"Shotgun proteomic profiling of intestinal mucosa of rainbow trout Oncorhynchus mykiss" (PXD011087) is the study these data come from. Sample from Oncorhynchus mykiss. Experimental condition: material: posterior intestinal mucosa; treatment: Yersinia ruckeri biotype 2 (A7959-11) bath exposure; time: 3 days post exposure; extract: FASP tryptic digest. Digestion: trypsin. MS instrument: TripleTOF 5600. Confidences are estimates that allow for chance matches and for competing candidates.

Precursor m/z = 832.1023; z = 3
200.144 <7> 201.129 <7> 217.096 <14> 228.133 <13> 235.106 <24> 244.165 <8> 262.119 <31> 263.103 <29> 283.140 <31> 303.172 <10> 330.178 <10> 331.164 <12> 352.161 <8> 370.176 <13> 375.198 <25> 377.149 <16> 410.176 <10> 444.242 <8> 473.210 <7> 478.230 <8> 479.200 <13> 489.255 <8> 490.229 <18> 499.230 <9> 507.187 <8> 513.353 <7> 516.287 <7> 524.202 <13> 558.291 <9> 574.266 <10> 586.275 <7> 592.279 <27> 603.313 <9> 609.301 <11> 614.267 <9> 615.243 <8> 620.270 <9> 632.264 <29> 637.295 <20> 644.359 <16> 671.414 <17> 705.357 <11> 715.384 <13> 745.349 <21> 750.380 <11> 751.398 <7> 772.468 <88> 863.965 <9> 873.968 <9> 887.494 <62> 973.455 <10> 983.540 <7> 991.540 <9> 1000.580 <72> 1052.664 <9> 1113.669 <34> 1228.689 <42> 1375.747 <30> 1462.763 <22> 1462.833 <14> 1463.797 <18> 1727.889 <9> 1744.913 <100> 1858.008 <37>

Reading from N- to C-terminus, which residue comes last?
Lysine, written K.

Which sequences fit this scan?
FDFNLLPGQSFDILDTGTLRPK
ID confidence: high

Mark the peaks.
228.133,int(NL)
235.106,a2+
244.165,y2+
262.119,int(FN)
263.103,b2+
283.140,int(PGQ)
410.176,b3+
490.229,int(DFNL)
507.187,b4-NH3+
513.353,y4+
609.301,a5+
620.270,b5-NH3+
632.264,int(PGQSFD)
637.295,b5+
671.414,y6+
750.380,b6+
772.468,y7+
863.965,y16-H2O++
887.494,y8+
983.540,y9-NH3+
1000.580,y9+
1113.669,y10+
1228.689,y11+
1375.747,y12+
1462.763,y13+
1727.889,y16-NH3+
1744.913,y16+
1858.008,y17+

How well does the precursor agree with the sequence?
m/z calculated: 832.1041. Resulting error: -2.1 ppm.

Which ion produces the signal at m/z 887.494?
m/z 887.494 is assigned as y8+, that is, the last 8 residues (DTGTLRPK), charge 1+.